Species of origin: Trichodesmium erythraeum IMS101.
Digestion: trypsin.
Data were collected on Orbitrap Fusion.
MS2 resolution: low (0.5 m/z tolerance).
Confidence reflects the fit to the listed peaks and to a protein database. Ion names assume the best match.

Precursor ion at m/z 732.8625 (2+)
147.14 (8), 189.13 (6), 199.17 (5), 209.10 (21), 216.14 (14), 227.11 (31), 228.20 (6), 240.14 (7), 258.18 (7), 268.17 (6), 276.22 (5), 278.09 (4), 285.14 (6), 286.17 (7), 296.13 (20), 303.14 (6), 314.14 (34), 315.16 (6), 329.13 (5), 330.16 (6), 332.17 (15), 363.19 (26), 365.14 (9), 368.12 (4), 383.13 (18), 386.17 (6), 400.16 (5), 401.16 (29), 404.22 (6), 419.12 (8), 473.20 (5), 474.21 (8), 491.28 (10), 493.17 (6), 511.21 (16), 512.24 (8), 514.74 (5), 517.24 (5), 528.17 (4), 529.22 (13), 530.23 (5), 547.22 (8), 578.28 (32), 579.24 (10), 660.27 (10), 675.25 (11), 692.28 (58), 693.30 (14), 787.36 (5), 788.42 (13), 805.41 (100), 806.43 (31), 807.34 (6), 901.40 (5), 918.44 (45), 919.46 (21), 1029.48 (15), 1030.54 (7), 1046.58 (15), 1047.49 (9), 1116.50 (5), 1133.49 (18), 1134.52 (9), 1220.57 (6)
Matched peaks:
* 147.14 = y1
* 276.22 = y2
* 363.19 = y3
* 491.28 = y4
* 578.28 = y5
* 692.28 = y6
* 805.41 = y7
* 918.44 = y8
* 1046.58 = y9
* 1133.49 = y10
* 1220.57 = y11
* 332.17 = b3
* 419.12 = b4
* 547.22 = b5
* 660.27 = b6
* 258.18 = y2-H2O
* 473.20 = y4-H2O
* 474.21 = y4-NH3
* 675.25 = y6-NH3
* 787.36 = y7-H2O
* 788.42 = y7-NH3
* 901.40 = y8-NH3
* 1029.48 = y9-NH3
* 1116.50 = y10-NH3
* 227.11 = b2-H2O
* 314.14 = b3-H2O
* 401.16 = b4-H2O
* 529.22 = b5-H2O
* 579.24 = y5 isotope
* 693.30 = y6 isotope
* 806.43 = y7 isotope
* 919.46 = y8 isotope
* 1030.54 = y9-NH3 isotope
* 1047.49 = y9 isotope
* 1134.52 = y10 isotope
Peptide: (ac)-TTSSQIINSQSEK
Probability: 0.99
Chemical formula: C59H101N17O26 | Theoretical neutral mass: 1463.7104 Da | Mass error: +0.1 ppm | Explained intensity: 74% | Taxon: Trichodesmium erythraeum | Order taken from the database: T1-T2